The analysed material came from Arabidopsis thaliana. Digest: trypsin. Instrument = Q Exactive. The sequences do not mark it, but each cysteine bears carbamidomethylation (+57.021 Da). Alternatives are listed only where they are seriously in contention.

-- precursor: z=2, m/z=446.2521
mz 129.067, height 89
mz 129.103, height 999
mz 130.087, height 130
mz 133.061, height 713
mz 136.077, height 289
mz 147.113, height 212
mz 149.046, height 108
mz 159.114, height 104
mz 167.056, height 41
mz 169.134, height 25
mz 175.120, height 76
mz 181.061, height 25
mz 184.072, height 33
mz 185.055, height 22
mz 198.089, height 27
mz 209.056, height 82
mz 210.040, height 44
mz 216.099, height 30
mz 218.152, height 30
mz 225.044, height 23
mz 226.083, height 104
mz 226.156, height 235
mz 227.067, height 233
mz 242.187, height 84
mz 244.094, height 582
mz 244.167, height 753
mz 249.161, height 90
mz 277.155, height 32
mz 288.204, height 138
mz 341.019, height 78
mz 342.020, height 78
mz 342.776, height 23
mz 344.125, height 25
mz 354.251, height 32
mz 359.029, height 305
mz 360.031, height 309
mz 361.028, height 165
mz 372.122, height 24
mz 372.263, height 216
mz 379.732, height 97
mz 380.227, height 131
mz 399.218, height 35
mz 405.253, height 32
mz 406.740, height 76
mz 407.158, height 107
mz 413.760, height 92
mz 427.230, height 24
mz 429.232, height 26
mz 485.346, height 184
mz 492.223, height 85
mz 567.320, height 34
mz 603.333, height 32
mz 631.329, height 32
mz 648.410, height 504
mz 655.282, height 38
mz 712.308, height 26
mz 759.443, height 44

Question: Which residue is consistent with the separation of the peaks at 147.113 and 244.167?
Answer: A gap of 97.054 fits proline (P), residue mass 97.053.

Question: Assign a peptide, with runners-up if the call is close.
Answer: DQYLKPK, 99%

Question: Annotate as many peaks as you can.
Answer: y1 = 147.113, y2 = 244.167, y3 = 372.263, y4 = 485.346, y5 = 648.410, b2 = 244.094, b3 = 407.158, y1-H2O = 129.103, y1-NH3 = 130.087, y2-H2O = 226.156, y3-H2O = 354.251, y6-NH3 = 759.443, y6-NH3++ = 380.227, b2-H2O = 226.083, b2-NH3 = 227.067, a2 = 216.099, int(LK) = 242.187, int(YL-CO) = 249.161, int(YL) = 277.155, int(YLK) = 405.253, immonium Y = 136.077

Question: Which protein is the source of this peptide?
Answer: Ferredoxin-dependent glutamate synthase 1, chloroplastic/mitochondrial (GLU1, Q9ZNZ7), residues 666 to 672 (shared; other genes: 3).